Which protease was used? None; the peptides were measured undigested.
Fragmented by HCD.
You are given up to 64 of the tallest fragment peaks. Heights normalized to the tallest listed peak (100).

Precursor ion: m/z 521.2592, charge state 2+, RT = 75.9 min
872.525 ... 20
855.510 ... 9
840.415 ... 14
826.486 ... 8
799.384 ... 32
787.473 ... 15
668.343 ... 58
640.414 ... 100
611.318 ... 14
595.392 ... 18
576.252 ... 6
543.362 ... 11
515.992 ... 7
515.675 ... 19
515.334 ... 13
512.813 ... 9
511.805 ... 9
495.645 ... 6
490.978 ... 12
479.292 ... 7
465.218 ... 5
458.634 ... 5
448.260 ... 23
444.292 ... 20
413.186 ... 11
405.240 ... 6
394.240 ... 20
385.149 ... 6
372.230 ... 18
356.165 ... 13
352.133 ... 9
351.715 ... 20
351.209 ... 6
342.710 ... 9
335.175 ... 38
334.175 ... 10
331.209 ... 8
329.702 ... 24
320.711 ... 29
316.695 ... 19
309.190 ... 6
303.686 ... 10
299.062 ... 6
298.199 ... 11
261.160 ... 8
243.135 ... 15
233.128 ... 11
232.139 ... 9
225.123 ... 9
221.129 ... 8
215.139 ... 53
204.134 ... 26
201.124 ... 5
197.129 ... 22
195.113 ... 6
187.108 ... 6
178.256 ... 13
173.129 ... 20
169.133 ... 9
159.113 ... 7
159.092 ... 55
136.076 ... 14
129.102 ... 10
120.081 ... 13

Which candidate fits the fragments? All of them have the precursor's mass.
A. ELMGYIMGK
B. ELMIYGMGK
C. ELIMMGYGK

A.

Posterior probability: 99%
Matched peaks:
* 204.134 = y2 +GK
* 335.175 = y3 +M
* 448.260 = y4 +I
* 611.318 = y5 +Y
* 668.343 = y6 +G
* 799.384 = y7 +M
* 243.135 = b2 +EL
* 129.102 = y1-H2O
* 187.108 = y2-NH3
* 225.123 = b2-H2O
* 356.165 = b3-H2O
* 413.186 = b4-H2O
* 576.252 = b5-H2O
* 215.139 = a2
* 334.175 = int. GYI
* 352.133 = int. MGY
* 465.218 = int. LMGY
* 136.076 = imm(Y)
Likely co-fragmented peptide: ESWPVLVGR/2 at m/z 521.79, with y2 232.139, y3 331.209, y4 444.292, y5 543.362, y6 640.414